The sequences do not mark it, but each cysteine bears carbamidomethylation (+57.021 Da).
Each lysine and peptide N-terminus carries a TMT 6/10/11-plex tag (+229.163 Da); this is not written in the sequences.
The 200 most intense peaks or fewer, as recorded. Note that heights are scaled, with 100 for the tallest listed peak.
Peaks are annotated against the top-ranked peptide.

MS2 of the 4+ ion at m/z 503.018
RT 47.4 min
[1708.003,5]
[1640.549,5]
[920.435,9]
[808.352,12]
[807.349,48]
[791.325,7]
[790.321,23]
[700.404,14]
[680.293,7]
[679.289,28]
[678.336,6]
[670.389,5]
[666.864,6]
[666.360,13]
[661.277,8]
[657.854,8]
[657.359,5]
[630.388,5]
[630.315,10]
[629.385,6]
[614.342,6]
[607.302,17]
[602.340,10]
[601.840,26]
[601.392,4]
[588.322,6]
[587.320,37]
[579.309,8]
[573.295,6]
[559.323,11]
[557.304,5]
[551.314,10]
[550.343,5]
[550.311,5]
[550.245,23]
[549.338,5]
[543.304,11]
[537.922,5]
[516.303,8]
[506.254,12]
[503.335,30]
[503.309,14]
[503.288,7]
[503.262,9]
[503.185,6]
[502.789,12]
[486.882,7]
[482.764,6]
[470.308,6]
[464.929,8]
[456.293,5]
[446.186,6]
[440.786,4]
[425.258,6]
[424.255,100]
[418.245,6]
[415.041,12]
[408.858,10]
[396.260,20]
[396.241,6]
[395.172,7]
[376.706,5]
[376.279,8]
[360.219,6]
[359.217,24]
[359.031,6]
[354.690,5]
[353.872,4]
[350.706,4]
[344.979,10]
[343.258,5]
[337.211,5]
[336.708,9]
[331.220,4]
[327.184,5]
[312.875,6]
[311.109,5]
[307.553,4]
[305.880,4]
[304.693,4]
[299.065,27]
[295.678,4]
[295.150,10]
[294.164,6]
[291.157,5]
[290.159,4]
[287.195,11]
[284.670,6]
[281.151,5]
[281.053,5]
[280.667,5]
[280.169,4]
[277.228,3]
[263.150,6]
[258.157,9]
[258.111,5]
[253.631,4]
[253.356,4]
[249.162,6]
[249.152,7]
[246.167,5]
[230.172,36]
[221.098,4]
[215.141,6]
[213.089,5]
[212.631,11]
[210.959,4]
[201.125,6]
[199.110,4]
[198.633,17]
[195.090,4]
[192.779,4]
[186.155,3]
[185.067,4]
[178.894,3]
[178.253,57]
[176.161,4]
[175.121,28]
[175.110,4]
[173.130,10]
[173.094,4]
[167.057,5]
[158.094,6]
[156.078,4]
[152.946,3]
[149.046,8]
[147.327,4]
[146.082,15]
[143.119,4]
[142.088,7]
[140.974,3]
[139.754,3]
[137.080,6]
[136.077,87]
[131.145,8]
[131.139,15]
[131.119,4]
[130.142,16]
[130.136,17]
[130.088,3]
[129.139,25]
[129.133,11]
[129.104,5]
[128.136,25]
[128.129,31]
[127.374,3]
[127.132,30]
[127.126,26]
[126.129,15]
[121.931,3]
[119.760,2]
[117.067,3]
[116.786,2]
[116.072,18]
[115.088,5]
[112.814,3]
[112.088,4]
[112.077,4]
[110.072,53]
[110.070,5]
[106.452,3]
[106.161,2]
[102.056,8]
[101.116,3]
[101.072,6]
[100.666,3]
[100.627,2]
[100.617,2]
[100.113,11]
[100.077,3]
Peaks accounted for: y1 (175.12) | y4 (573.30) | y5 (630.32) | y7^2 (551.31) | y8^2 (601.84) | y9^2 (666.36) | y11^4 (376.71) | b1 (359.22) | b2 (506.25) | b3 (607.30) | b4 (678.34) | y1-17 (158.09) | y9-18^2 (657.36) | b3-64 (543.30) | b4-64 (614.34) | a1 (331.22) | a3 (579.31) | imm(E) (102.06) | imm(H) (110.07) | imm(R-17) (112.09) | intact tag (230.17) | reporter (126.13) | reporter (127.13) | reporter (127.13) | reporter (128.13) | reporter (128.14) | reporter (129.13) | reporter (129.14) | reporter (130.14) | reporter (130.14) | reporter (131.14) | reporter (131.15) | b1 13C (360.22) | y8^2 13C (602.34) | y9^2 13C (666.86)
Candidate peptides: {"EM(+15.99)TAETNKGNHFR": "confident"}
Intensity explained: 31%
Backbone bonds with an ion: 9 of 12
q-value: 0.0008
Protein's organism: Desulfitobacterium hafniense
Precursor neutral mass: 2008.043 Da

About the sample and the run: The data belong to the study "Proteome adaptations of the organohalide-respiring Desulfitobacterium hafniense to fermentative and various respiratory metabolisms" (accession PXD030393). The sample was prepared from Desulfitobacterium hafniense DCB-2. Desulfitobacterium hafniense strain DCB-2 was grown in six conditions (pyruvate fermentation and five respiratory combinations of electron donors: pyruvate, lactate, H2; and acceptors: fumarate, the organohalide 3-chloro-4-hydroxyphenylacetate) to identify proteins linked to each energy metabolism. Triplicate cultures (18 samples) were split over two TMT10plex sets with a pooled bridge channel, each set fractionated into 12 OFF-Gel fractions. The sample: strain: DCB-2; material: cells; extract: OFF-Gel peptide fraction; fraction: 09. Digestion of the proteins employed trypsin. Mass spectrometer: Orbitrap Fusion Lumos. Fragmentation method: HCD.